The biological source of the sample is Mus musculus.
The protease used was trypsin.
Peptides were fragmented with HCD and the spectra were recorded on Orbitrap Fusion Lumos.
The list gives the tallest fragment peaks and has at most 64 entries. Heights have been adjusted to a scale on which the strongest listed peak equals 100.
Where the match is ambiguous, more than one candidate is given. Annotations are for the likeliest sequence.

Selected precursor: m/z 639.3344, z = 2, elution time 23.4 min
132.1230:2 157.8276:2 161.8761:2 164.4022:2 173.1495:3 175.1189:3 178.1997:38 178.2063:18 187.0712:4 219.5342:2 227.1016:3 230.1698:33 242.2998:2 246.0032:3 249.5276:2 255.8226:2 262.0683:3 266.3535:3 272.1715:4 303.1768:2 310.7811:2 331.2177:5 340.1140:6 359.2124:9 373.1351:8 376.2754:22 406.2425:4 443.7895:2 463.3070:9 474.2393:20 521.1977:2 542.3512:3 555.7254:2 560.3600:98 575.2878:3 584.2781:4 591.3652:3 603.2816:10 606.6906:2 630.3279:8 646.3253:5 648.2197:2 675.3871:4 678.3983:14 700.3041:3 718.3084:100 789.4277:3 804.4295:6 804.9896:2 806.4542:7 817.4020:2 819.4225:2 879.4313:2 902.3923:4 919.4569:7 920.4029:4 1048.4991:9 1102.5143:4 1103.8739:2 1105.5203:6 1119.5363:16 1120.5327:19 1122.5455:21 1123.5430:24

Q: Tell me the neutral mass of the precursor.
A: Applying (m/z − 1.00728) × 2 yields 1276.654 Da.

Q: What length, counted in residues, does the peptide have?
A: Number of residues: 7.

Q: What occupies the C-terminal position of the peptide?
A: Lysine (K).

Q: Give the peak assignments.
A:
376.2754: y1 +K[+229.1629]
463.3070: y2 +S
560.3600: y3 +P
675.3871: y4 +D
804.4295: y5 +E
919.4569: y6 +D
359.2124: b1 +[+229.1629]-E
474.2393: b2 +D
603.2816: b3 +E
718.3084: b4 +D
902.3923: b6 +PS
542.3512: y3-H2O
700.3041: b4-H2O
331.2177: a1
575.2878: a3
630.3279: prec-H2O^2+
230.1698: intact tag

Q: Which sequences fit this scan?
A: [+229.1629]-EDEDPSK[+229.1629] - high, 99%